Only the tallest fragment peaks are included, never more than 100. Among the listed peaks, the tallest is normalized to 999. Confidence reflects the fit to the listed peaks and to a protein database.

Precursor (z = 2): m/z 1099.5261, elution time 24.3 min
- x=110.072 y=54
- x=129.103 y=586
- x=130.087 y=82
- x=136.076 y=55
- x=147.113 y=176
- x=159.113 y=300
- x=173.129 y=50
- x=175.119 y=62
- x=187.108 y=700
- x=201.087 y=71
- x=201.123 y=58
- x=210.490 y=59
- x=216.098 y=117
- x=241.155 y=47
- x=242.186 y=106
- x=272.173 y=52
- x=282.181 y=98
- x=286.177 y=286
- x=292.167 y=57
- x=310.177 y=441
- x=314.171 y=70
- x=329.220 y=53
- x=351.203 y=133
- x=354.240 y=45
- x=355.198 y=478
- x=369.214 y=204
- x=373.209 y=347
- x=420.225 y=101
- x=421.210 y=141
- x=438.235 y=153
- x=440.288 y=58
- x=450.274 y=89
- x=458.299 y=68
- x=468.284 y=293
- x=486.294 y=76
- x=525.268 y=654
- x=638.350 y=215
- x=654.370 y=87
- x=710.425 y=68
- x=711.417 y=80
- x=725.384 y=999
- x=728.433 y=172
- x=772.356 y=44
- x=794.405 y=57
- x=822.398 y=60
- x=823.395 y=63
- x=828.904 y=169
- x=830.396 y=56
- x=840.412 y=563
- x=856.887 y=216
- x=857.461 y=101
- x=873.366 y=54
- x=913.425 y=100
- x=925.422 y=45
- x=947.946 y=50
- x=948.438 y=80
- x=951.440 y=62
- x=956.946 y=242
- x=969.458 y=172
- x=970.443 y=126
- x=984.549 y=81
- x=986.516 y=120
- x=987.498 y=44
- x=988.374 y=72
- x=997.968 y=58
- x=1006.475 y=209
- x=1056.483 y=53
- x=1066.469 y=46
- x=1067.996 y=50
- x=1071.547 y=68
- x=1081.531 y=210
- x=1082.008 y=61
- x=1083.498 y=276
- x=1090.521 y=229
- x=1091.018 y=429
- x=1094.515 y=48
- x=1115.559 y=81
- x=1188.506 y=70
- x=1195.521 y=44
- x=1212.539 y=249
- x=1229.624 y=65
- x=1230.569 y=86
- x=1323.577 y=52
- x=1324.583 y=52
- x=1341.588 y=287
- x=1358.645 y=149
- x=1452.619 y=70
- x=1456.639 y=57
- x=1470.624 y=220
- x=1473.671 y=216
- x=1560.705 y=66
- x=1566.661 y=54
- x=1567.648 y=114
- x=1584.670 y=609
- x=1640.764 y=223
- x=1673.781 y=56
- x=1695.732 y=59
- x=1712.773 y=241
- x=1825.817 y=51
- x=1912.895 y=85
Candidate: SVVSLKNEEENEN[+0.9840]SISQYK
How sure: near certain
Not ruled out: nothing close
Modifications: deamidation on N13; Molecular formula: C92H148N24O38; Calculated monoisotopic mass: 2197.0386 Da; Mass error: -0.5 ppm; Intensity explained: 81%; Backbone bonds with an ion: 17 of 18; Observed mass: 2197.038 Da
Assignments:
- y(1)-H2O, 129.103
- y(1)-NH3, 130.087
- immonium Y, 136.076
- y(1), 147.113
- a(2), 159.113
- internal SL-CO, 173.129
- b(2), 187.108
- internal SL, 201.123
- internal SQ, 216.098
- internal LK, 242.186
- b(3), 286.177
- y(2)-H2O, 292.167
- y(2), 310.177
- internal SLK, 329.220
- b(4)-H2O, 355.198
- b(4), 373.209
- y(3)-H2O, 420.225
- y(3)-NH3, 421.210
- y(3), 438.235
- a(5), 458.299
- b(5)-H2O, 468.284
- b(5), 486.294
- y(4), 525.268
- y(5), 638.350
- b(7)-H2O, 710.425
- y(6), 725.384
- b(7), 728.433
- y(7)-H2O, 822.398
- y(7)-H2O 13C, 823.395
- y(7), 840.412
- y(14) 2+, 856.887
- y(15) 2+, 913.425
- y(16)-H2O 2+, 947.946
- y(16)-NH3 2+, 948.438
- y(8)-H2O, 951.440
- y(16) 2+, 956.946
- y(8), 969.458
- b(9), 986.516
- y(17)-NH3 2+, 997.968
- y(17) 2+, 1006.475
- y(9)-NH3, 1066.469
- y(9), 1083.498
- precursor-H2O 2+, 1090.521
- precursor-NH3 2+, 1091.018
- b(10), 1115.559
- y(10)-NH3, 1195.521
- y(10), 1212.539
- y(11)-H2O, 1323.577
- y(11)-H2O 13C, 1324.583
- y(11), 1341.588
- b(12), 1358.645
- y(12)-H2O, 1452.619
- b(13)-NH3, 1456.639
- y(12), 1470.624
- b(13), 1473.671
- b(14), 1560.705
- y(13)-H2O, 1566.661
- y(13)-NH3, 1567.648
- y(13), 1584.670
- b(15), 1673.781
- y(14)-NH3, 1695.732
- y(14), 1712.773
- y(16), 1912.895

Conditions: The specimen is from Homo sapiens. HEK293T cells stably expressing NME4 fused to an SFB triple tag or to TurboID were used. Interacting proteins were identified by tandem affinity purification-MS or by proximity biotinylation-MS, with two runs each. Stable HEK293T cells expressing SFB-tagged or TurboID-fused NME4; membrane and soluble fractions pooled; affinity purification (TAP or streptavidin); SDS-PAGE gel bands in-gel trypsin digested; nano reverse-phase C18 LC-MS/MS on an Orbitrap. Sample details: strain: HEK293T; material: cells; treatment: bait: NME4. The digest was prepared with trypsin. For these measurements the instrument was Q Exactive HF and fragmentation was done by HCD.